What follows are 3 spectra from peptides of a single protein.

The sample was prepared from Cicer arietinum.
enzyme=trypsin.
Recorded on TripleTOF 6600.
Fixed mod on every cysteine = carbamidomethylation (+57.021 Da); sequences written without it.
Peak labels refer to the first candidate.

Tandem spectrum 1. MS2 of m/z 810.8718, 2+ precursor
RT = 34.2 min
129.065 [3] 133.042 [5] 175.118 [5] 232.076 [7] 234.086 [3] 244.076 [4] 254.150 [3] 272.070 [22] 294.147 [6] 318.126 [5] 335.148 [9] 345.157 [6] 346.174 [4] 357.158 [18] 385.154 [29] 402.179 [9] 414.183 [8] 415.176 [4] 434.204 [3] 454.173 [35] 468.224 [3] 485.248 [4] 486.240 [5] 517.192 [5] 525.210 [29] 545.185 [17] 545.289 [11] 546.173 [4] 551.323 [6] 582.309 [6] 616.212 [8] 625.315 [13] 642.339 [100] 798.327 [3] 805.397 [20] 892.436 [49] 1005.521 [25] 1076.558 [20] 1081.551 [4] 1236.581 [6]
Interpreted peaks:
mz,ion
175.118,y(1)
335.148,y(2)
545.289,y(4)
642.339,y(5)
805.397,y(6)
892.436,y(7)
1005.521,y(8)
1076.558,y(9)
1236.581,y(10)
272.070,b(2)
385.154,b(3)
545.185,b(4)
616.212,b(5)
318.126,y(2)-NH3
625.315,y(5)-NH3
798.327,b(7)-H2O
244.076,a(2)
357.158,a(3)
517.192,a(4)
232.076,int. CA
345.157,int. ICA
468.224,int. PPIC
133.042,imm(C(cam))
Candidate: (-17.03)-QCICALSYPPICR
Certainty: very strong, 99%

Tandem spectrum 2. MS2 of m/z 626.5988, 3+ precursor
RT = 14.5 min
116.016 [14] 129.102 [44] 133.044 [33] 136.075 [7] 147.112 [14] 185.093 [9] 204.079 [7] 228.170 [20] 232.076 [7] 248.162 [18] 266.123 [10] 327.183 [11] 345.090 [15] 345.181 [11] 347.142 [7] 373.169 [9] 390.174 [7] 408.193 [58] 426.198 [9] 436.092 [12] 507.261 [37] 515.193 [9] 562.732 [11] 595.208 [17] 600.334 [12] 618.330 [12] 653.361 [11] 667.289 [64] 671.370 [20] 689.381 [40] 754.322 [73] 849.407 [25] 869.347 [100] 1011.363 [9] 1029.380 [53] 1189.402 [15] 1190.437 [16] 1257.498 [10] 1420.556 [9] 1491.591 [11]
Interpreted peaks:
mz,ion
147.112,y(1)
248.162,y(2)
408.193,y(3)
507.261,y(4)
667.289,y(5)
754.322,y(6)
869.347,y(7)
1029.380,y(8)
515.193,y(8)++
1189.402,y(9)
595.208,y(9)++
228.170,b(2)
689.381,b(7)
849.407,b(8)
562.732,b(10)++
129.102,y(1)-H2O
1011.363,y(8)-H2O
600.334,b(6)-H2O
671.370,b(7)-H2O
204.079,int. AC-CO
232.076,int. AC
436.092,int. CCD
133.044,imm(C(cam))
Candidate: VKSTTTACCDSCVCTK
Certainty: very strong, 99%

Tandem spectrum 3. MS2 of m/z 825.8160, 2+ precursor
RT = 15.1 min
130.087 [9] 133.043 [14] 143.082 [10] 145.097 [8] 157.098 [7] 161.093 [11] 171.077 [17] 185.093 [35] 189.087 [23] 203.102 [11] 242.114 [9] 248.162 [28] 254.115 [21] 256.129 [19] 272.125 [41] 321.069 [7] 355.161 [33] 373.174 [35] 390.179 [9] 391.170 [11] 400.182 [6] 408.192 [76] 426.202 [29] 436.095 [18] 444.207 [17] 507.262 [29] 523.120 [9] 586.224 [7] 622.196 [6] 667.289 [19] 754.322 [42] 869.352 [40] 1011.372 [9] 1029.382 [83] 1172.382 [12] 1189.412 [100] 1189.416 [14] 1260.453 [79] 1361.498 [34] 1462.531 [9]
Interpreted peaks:
mz,ion
248.162,y(2)
408.192,y(3)
507.262,y(4)
667.289,y(5)
754.322,y(6)
869.352,y(7)
1029.382,y(8)
1189.412,y(9)
1260.453,y(10)
1361.498,y(11)
1462.531,y(12)
189.087,b(2)
130.087,y(1)-NH3
390.179,y(3)-H2O
391.170,y(3)-NH3
1011.372,y(8)-H2O
1172.382,y(9)-NH3
171.077,b(2)-H2O
272.125,b(3)-H2O
373.174,b(4)-H2O
444.207,b(5)-H2O
161.093,a(2)
185.093,int. TT-H2O
203.102,int. TT
321.069,int. CC
436.095,int. CCD
133.043,imm(C(cam))
Candidate: STTTACCDSCVCTK
Certainty: very strong, 99%

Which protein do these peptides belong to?
Bowman-Birk type proteinase inhibitor-like (LOC101502102, A0A1S2XQ25).

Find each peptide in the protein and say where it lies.
VKSTTTACCDSCVCTK (49-64), STTTACCDSCVCTK (51-64), QCICALSYPPICR (85-97).

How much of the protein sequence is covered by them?
Of the 116 residues in the protein, the peptides cover 29, or 25%.